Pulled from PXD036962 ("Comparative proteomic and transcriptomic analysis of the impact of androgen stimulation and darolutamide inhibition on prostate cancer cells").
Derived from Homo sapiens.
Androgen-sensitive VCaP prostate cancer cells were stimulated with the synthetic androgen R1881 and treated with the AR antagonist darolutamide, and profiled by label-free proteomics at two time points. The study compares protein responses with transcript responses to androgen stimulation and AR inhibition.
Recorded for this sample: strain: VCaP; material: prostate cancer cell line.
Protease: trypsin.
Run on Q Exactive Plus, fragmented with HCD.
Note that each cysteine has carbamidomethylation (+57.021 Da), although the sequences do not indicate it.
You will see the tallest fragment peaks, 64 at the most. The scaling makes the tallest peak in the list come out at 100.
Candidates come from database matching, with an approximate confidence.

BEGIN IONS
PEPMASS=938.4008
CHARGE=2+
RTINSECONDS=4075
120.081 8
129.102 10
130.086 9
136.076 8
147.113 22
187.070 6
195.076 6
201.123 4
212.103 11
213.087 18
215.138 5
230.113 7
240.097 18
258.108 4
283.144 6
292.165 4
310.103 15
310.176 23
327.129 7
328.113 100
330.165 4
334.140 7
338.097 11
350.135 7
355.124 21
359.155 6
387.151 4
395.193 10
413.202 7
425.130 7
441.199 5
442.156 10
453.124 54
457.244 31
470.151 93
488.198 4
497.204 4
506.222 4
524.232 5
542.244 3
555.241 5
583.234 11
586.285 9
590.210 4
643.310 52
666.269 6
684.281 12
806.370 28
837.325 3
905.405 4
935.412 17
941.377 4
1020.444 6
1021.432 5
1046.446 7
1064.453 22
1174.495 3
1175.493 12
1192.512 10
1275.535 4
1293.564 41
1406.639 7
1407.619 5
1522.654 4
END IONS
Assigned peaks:
mz,ion
120.081,F immonium
129.102,y1-H2O
130.086,y1-NH3
136.076,Y immonium
147.113,y1
187.070,internal GE
212.103,a2
213.087,internal PD
215.138,internal IT
230.113,internal TQ
240.097,b2
258.108,internal QE
292.165,y2-H2O
310.176,y2
327.129,a3
328.113,internal PDD
330.165,internal DIT
334.140,internal GEF
338.097,b3-NH3
350.135,internal EYG
355.124,b3
359.155,internal TQE
387.151,internal QEE
441.199,internal PDDI
442.156,a4
453.124,b4-NH3
457.244,y3
470.151,b4
488.198,internal TQEE
497.204,internal YGEF
542.244,internal PDDIT
555.241,a5
583.234,b5
586.285,y4
643.310,y5
666.269,b6-H2O
684.281,b6
806.370,y6
935.412,y7
941.377,b8
1046.446,y8-H2O
1064.453,y8
1174.495,y9-H2O
1175.493,y9-NH3
1192.512,y9
1293.564,y10
1406.639,y11
Hits:
#1 [Formyl]-NPDDITQEEYGEFYK, probability 75%